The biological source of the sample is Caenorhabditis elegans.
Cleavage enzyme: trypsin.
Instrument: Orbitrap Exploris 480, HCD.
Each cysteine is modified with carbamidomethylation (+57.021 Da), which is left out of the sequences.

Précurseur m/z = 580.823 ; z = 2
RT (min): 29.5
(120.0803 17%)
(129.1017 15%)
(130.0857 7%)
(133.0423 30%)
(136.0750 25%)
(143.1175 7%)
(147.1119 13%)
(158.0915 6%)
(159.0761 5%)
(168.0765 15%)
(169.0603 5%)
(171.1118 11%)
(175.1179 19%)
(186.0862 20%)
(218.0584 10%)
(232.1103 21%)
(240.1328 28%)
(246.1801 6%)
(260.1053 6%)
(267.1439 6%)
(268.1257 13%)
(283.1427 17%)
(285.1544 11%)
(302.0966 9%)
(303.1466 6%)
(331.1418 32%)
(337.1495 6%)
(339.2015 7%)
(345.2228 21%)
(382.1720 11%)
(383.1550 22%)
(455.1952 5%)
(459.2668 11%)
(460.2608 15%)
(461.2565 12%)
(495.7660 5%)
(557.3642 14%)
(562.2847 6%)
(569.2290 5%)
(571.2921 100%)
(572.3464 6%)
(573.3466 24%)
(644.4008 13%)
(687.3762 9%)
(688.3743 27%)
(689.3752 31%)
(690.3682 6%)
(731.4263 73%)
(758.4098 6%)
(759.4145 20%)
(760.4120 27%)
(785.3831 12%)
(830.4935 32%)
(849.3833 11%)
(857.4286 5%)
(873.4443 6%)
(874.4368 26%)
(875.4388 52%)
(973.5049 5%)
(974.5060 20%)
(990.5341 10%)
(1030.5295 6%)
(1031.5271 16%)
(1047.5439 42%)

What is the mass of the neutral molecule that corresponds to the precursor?
The calculation (m/z − 1.00728) × 2 returns 1159.631 Da.

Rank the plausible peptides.
IGCVSSPTLVK
Confidence in the match: 0.99
Not ruled out: none in contention

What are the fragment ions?
129.10 → y(1)-H2O
130.09 → y(1)-NH3
133.04 → C(cam) immonium
143.12 → a(2)
147.11 → y(1)
171.11 → b(2)
246.18 → y(2)
303.15 → a(3)
331.14 → b(3)
495.77 → y(9)(2+)
557.36 → y(5)
644.40 → y(6)
731.43 → y(7)
830.49 → y(8)
973.50 → y(9)-NH3
1047.54 → y(10)

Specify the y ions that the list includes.
y1, y2, y5, y6, y7, y8, y9 and y10.

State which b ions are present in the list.
b2 and b3.

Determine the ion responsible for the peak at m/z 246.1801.
m/z 246.1801 is labelled y(2), which refers to the last 2 residues (VK), charge 1+.